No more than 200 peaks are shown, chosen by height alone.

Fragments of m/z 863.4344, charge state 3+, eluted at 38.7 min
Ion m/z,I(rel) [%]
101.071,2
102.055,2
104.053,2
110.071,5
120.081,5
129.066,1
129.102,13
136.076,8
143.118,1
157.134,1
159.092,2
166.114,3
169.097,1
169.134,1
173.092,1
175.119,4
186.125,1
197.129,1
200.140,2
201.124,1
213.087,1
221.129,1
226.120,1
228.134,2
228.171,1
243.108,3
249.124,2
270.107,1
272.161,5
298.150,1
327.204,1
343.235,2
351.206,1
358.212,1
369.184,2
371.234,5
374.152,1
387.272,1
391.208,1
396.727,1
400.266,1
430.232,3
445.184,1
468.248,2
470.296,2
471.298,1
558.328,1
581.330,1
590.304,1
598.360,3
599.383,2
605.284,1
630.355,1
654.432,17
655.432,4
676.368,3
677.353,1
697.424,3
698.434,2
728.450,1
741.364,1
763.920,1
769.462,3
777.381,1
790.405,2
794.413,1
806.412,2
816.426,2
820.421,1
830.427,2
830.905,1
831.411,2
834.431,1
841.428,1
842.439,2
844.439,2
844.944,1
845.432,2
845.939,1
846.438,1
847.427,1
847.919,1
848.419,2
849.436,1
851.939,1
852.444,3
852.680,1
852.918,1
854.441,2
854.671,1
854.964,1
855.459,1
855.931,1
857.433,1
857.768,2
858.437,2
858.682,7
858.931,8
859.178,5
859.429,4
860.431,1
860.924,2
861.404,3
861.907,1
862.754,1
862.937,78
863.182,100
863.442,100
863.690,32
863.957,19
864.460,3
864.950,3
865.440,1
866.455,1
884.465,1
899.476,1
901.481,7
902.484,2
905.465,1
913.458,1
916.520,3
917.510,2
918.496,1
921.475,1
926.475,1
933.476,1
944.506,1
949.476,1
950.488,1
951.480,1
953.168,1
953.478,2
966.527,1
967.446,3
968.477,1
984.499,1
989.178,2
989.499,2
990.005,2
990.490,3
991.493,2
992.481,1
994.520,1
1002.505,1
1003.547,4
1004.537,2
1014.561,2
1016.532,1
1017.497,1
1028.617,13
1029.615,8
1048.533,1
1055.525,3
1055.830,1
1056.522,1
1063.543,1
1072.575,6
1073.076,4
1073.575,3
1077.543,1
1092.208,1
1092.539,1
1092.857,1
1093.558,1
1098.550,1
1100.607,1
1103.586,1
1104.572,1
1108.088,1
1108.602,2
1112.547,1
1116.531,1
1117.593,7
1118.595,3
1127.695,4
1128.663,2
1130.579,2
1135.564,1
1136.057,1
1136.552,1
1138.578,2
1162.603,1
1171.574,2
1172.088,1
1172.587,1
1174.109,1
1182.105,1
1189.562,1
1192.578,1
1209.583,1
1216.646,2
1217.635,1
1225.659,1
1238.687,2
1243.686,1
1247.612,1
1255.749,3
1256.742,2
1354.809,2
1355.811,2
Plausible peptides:
1. QKNPYFDSTAGYVNSFDPGILVR (confidence 90%)
Modified residues: none
Calculated mass: 2587.2707 Da
Bonds covered: 11 of 22
Measured neutral mass: 2587.281 Da
What each peak is:
175.119	y1
387.272	y3
654.432	y6
769.462	y7
916.520	y8
1003.547	y9
1117.593	y10
1216.646	y11
848.419	y16^2
468.248	b4
605.284	b11^2
899.476	y8-NH3
120.081	b2-H2O^2
226.120	b4-NH3^2
101.071	a1
857.433	precursor-H2O^3
270.107	int. DPG
136.076	Y immonium
655.432	y6 13C
857.768	precursor-H2O^3 13C
1118.595	y10 13C

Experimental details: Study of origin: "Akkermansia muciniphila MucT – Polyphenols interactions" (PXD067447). The specimen is from Akkermansia muciniphila ATCC BAA-835. Recorded for this sample: strain: MucT (ATCC BAA-835); material: cells; medium: basal medium; treatment: vehicle control; time: 21 h. Digested with trypsin. Instrument = Orbitrap Exploris 480; fragmentation = HCD.